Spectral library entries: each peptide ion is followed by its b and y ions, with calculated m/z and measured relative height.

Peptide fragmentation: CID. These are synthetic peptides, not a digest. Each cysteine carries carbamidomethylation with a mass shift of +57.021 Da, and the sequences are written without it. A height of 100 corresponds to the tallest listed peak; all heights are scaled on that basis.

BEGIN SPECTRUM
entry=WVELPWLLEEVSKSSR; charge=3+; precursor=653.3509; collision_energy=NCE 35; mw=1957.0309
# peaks
m/z 1430.7638, Int. 1 <y12>
m/z 1394.7355, Int. 1 <b11>
m/z 1295.6670, Int. 1 <b10>
m/z 1166.6245, Int. 1 <b9>
m/z 1147.6317, Int. 1 <y10>
m/z 1037.5819, Int. 1 <b8>
m/z 1034.5476, Int. 1 <y9>
m/z 924.4978, Int. 1 <b7>
m/z 921.4636, Int. 1 <y8>
m/z 892.4669, Int. 1 <b15 2+>
m/z 886.4831, Int. 7 <y15 2+>
m/z 848.9509, Int. 1 <b14 2+>
m/z 836.9489, Int. 100 <y14 2+>
m/z 811.4138, Int. 1 <b6>
m/z 805.4349, Int. 1 <b13 2+>
m/z 792.4210, Int. 1 <y7>
m/z 772.4276, Int. 16 <y13 2+>
m/z 715.8856, Int. 32 <y12 2+>
m/z 667.3591, Int. 1 <y11 2+>
m/z 663.3784, Int. 1 <y6>
m/z 625.3344, Int. 3 <b5>
m/z 574.3195, Int. 1 <y10 2+>
m/z 564.3100, Int. 1 <y5>
m/z 528.2817, Int. 3 <b4>
m/z 517.7775, Int. 3 <y9 2+>
m/z 477.2780, Int. 1 <y4>
m/z 461.2354, Int. 1 <y8 2+>
m/z 415.1976, Int. 3 <b3>
m/z 396.7141, Int. 1 <y7 2+>
m/z 349.1830, Int. 1 <y3>
m/z 332.1928, Int. 1 <y6 2+>
m/z 286.1550, Int. 6 <b2>
m/z 282.6586, Int. 1 <y5 2+>
m/z 262.1510, Int. 1 <y2>
m/z 239.1426, Int. 1 <y4 2+>
END SPECTRUM

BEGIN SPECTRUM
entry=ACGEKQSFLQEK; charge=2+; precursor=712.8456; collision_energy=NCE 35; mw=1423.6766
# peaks
m/z 1278.5784, Int. 43 <b11>
m/z 1193.6161, Int. 69 <y10>
m/z 1149.5358, Int. 61 <b10>
m/z 1136.5946, Int. 14 <y9>
m/z 1021.4772, Int. 63 <b9>
m/z 1007.5520, Int. 67 <y8>
m/z 908.3931, Int. 45 <b8>
m/z 879.4570, Int. 85 <y7>
m/z 761.3246, Int. 26 <b7>
m/z 751.3985, Int. 82 <y6>
m/z 677.3270, Int. 79 <y11 2+>
m/z 674.2927, Int. 40 <b6>
m/z 664.3665, Int. 41 <y5>
m/z 639.7928, Int. 14 <b11 2+>
m/z 597.3117, Int. 100 <y10 2+>
m/z 575.2715, Int. 7 <b10 2+>
m/z 568.8010, Int. 14 <y9 2+>
m/z 546.2341, Int. 14 <b5>
m/z 517.2980, Int. 44 <y4>
m/z 511.2422, Int. 7 <b9 2+>
m/z 504.2797, Int. 19 <y8 2+>
m/z 454.7002, Int. 3 <b8 2+>
m/z 440.2322, Int. 2 <y7 2+>
m/z 418.1391, Int. 39 <b4>
m/z 404.2140, Int. 20 <y3>
m/z 381.1660, Int. 1 <b7 2+>
m/z 376.2029, Int. 3 <y6 2+>
m/z 337.6500, Int. 1 <b6 2+>
m/z 289.0965, Int. 8 <b3>
m/z 276.1554, Int. 21 <y2>
m/z 232.0750, Int. 13 <b2>
END SPECTRUM

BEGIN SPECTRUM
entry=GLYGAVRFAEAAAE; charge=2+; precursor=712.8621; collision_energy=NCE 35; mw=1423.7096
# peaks
m/z 1277.6637, Int. 2 <b13>
m/z 1254.6113, Int. 1 <y12>
m/z 1206.6266, Int. 31 <b12>
m/z 1135.5895, Int. 16 <b11>
m/z 1091.5480, Int. 2 <y11>
m/z 1064.5524, Int. 18 <b10>
m/z 1034.5265, Int. 1 <y10>
m/z 963.4894, Int. 3 <y9>
m/z 935.5098, Int. 20 <b9>
m/z 864.4727, Int. 8 <b8>
m/z 864.4210, Int. 8 <y8>
m/z 717.4042, Int. 2 <b7>
m/z 684.3513, Int. 1 <y13 2+>
m/z 639.3355, Int. 100 <b13 2+>
m/z 627.8093, Int. 3 <y12 2+>
m/z 603.8170, Int. 93 <b12 2+>
m/z 568.2984, Int. 26 <b11 2+>
m/z 561.3031, Int. 7 <b6>
m/z 561.2515, Int. 7 <y6>
m/z 546.2776, Int. 1 <y11 2+>
m/z 532.7798, Int. 4 <b10 2+>
m/z 490.2144, Int. 10 <y5>
m/z 482.2484, Int. 1 <y9 2+>
m/z 468.2585, Int. 1 <b9 2+>
m/z 462.2347, Int. 2 <b5>
m/z 391.1976, Int. 1 <b4>
m/z 361.1718, Int. 6 <y4>
m/z 334.1761, Int. 1 <b3>
m/z 290.1347, Int. 3 <y3>
m/z 219.0975, Int. 7 <y2>
END SPECTRUM

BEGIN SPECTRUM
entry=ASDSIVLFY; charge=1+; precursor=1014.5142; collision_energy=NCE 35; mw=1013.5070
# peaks
m/z 856.4451, Int. 1 <y7>
m/z 833.4404, Int. 100 <b8>
m/z 741.4182, Int. 1 <y6>
m/z 686.3719, Int. 48 <b7>
m/z 654.3861, Int. 1 <y5>
m/z 573.2878, Int. 26 <b6>
m/z 541.3021, Int. 7 <y4>
m/z 474.2195, Int. 5 <b5>
m/z 442.2336, Int. 1 <y3>
m/z 361.1354, Int. 1 <b4>
m/z 329.1496, Int. 3 <y2>
END SPECTRUM

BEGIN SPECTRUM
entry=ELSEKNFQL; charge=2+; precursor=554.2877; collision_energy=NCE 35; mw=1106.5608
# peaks
m/z 978.5255, Int. 1 <y8>
m/z 976.4734, Int. 15 <b8>
m/z 865.4414, Int. 68 <y7>
m/z 848.4149, Int. 30 <b7>
m/z 778.4094, Int. 15 <y6>
m/z 701.3464, Int. 5 <b6>
m/z 649.3668, Int. 32 <y5>
m/z 587.3035, Int. 5 <b5>
m/z 521.2719, Int. 11 <y4>
m/z 488.7404, Int. 100 <b8 2+>
m/z 459.2086, Int. 7 <b4>
m/z 433.2243, Int. 45 <y7 2+>
m/z 424.7111, Int. 84 <b7 2+>
m/z 407.2289, Int. 11 <y3>
m/z 389.7083, Int. 1 <y6 2+>
m/z 330.1660, Int. 3 <b3>
m/z 294.1554, Int. 2 <b5 2+>
m/z 260.1605, Int. 23 <y2>
m/z 243.1339, Int. 35 <b2>
END SPECTRUM

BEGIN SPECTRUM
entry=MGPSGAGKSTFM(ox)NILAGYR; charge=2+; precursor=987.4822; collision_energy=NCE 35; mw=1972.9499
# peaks
m/z 1842.9167, Int. 1 <y18>
m/z 1799.8455, Int. 10 <b18>
m/z 1785.8953, Int. 1 <y17>
m/z 1688.8424, Int. 4 <y16>
m/z 1636.7822, Int. 3 <b17>
m/z 1601.8104, Int. 5 <y15>
m/z 1579.7607, Int. 13 <b16>
m/z 1544.7889, Int. 7 <y14>
m/z 1508.7236, Int. 15 <b15>
m/z 1473.7518, Int. 40 <y13>
m/z 1416.7303, Int. 18 <y12>
m/z 1395.6395, Int. 14 <b14>
m/z 1288.6354, Int. 100 <y11>
m/z 1282.5554, Int. 4 <b13>
m/z 1201.6034, Int. 25 <y10>
m/z 1168.5126, Int. 6 <b12>
m/z 1100.5558, Int. 21 <y9>
m/z 1021.4772, Int. 13 <b11>
m/z 953.4873, Int. 17 <y8>
m/z 921.9620, Int. 29 <y18 2+>
m/z 900.4264, Int. 3 <b18 2+>
m/z 893.4512, Int. 53 <y17 2+>
m/z 874.4088, Int. 12 <b10>
m/z 844.9249, Int. 3 <y16 2+>
m/z 818.8947, Int. 2 <b17 2+>
m/z 806.4519, Int. 19 <y7>
m/z 801.4089, Int. 23 <y15 2+>
m/z 790.3840, Int. 2 <b16 2+>
m/z 773.3610, Int. 21 <b9>
m/z 772.8981, Int. 21 <y14 2+>
m/z 737.3796, Int. 17 <y13 2+>
m/z 708.8688, Int. 5 <y12 2+>
m/z 698.3234, Int. 2 <b14 2+>
m/z 692.4090, Int. 8 <y6>
m/z 686.3290, Int. 32 <b8>
m/z 601.3054, Int. 2 <y10 2+>
m/z 584.7599, Int. 2 <b12 2+>
m/z 579.3250, Int. 28 <y5>
m/z 558.2341, Int. 5 <b7>
m/z 511.2422, Int. 2 <b11 2+>
m/z 501.2126, Int. 13 <b6>
m/z 466.2408, Int. 22 <y4>
m/z 430.1755, Int. 2 <b5>
m/z 395.2037, Int. 16 <y3>
m/z 387.1842, Int. 2 <b9 2+>
m/z 373.1540, Int. 1 <b4>
m/z 338.1823, Int. 1 <y2>
m/z 286.1220, Int. 1 <b3>
END SPECTRUM

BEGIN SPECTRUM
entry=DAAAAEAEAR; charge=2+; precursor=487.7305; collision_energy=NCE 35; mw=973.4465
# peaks
m/z 859.4268, Int. 1 <y9>
m/z 800.3421, Int. 6 <b9>
m/z 788.3897, Int. 23 <y8>
m/z 729.3050, Int. 10 <b8>
m/z 717.3526, Int. 60 <y7>
m/z 646.3155, Int. 100 <y6>
m/z 600.2624, Int. 15 <b7>
m/z 575.2784, Int. 61 <y5>
m/z 529.2253, Int. 25 <b6>
m/z 446.2358, Int. 40 <y4>
m/z 430.2170, Int. 6 <y9 2+>
m/z 400.1827, Int. 38 <b5>
m/z 394.6985, Int. 29 <y8 2+>
m/z 375.1987, Int. 19 <y3>
m/z 359.1799, Int. 2 <y7 2+>
m/z 329.1456, Int. 53 <b4>
m/z 323.6614, Int. 2 <y6 2+>
m/z 288.1428, Int. 1 <y5 2+>
m/z 258.1085, Int. 53 <b3>
m/z 246.1561, Int. 13 <y2>
m/z 187.0713, Int. 24 <b2>
m/z 175.1190, Int. 5 <y1>
END SPECTRUM

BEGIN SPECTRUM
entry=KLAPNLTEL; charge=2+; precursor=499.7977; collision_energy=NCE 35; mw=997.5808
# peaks
m/z 870.4931, Int. 1 <y8>
m/z 867.4935, Int. 48 <b8>
m/z 757.4091, Int. 16 <y7>
m/z 738.4509, Int. 56 <b7>
m/z 686.3719, Int. 100 <y6>
m/z 637.4032, Int. 32 <b6>
m/z 589.3192, Int. 2 <y5>
m/z 524.3191, Int. 6 <b5>
m/z 475.2762, Int. 6 <y4>
m/z 434.2504, Int. 56 <b8 2+>
m/z 410.2762, Int. 3 <b4>
m/z 362.1922, Int. 28 <y3>
m/z 313.2234, Int. 71 <b3>
m/z 261.1445, Int. 13 <y2>
m/z 242.1863, Int. 11 <b2>
m/z 205.6417, Int. 1 <b4 2+>
END SPECTRUM

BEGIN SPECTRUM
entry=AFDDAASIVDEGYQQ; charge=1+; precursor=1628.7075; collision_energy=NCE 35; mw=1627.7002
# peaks
m/z 1557.6704, Int. 3 <y14>
m/z 1482.6383, Int. 100 <b14>
m/z 1410.6019, Int. 8 <y13>
m/z 1354.5797, Int. 70 <b13>
m/z 1295.5750, Int. 5 <y12>
m/z 1191.5165, Int. 22 <b12>
m/z 1180.5481, Int. 15 <y11>
m/z 1134.4950, Int. 51 <b11>
m/z 1109.5110, Int. 18 <y10>
m/z 1038.4739, Int. 35 <y9>
m/z 1005.4524, Int. 27 <b10>
m/z 951.4418, Int. 18 <y8>
m/z 890.4254, Int. 34 <b9>
m/z 838.3577, Int. 66 <y7>
m/z 791.3570, Int. 20 <b8>
m/z 739.2893, Int. 24 <y6>
m/z 678.2729, Int. 7 <b7>
m/z 624.2624, Int. 7 <y5>
m/z 591.2409, Int. 8 <b6>
m/z 520.2038, Int. 5 <b5>
m/z 495.2198, Int. 2 <y4>
m/z 449.1667, Int. 1 <b4>
END SPECTRUM

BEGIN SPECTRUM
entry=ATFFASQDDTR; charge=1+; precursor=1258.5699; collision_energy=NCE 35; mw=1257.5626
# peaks
m/z 1187.5327, Int. 24 <y10>
m/z 1086.4851, Int. 80 <y9>
m/z 1084.4581, Int. 18 <b10>
m/z 983.4105, Int. 20 <b9>
m/z 939.4166, Int. 54 <y8>
m/z 868.3835, Int. 23 <b8>
m/z 792.3483, Int. 72 <y7>
m/z 753.3566, Int. 15 <b7>
m/z 721.3111, Int. 42 <y6>
m/z 634.2791, Int. 21 <y5>
m/z 625.2980, Int. 16 <b6>
m/z 538.2660, Int. 22 <b5>
m/z 506.2205, Int. 22 <y4>
m/z 467.2289, Int. 10 <b4>
m/z 391.1936, Int. 100 <y3>
END SPECTRUM

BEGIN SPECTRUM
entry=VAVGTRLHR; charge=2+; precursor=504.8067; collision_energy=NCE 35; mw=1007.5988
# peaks
m/z 909.5377, Int. 1 <y8>
m/z 838.5006, Int. 8 <y7>
m/z 834.4944, Int. 21 <b8>
m/z 739.4322, Int. 1 <y6>
m/z 697.4355, Int. 2 <b7>
m/z 682.4107, Int. 2 <y5>
m/z 584.3515, Int. 3 <b6>
m/z 581.3630, Int. 3 <y4>
m/z 455.2725, Int. 3 <y8 2+>
m/z 428.2504, Int. 20 <b5>
m/z 425.2619, Int. 3 <y3>
m/z 419.7539, Int. 100 <y7 2+>
m/z 417.7509, Int. 2 <b8 2+>
m/z 370.2197, Int. 1 <y6 2+>
m/z 349.2214, Int. 1 <b7 2+>
m/z 341.7090, Int. 2 <y5 2+>
m/z 327.2027, Int. 1 <b4>
m/z 312.1779, Int. 3 <y2>
m/z 291.1852, Int. 1 <y4 2+>
m/z 270.1812, Int. 1 <b3>
m/z 175.1190, Int. 10 <y1>
m/z 171.1128, Int. 4 <b2>
END SPECTRUM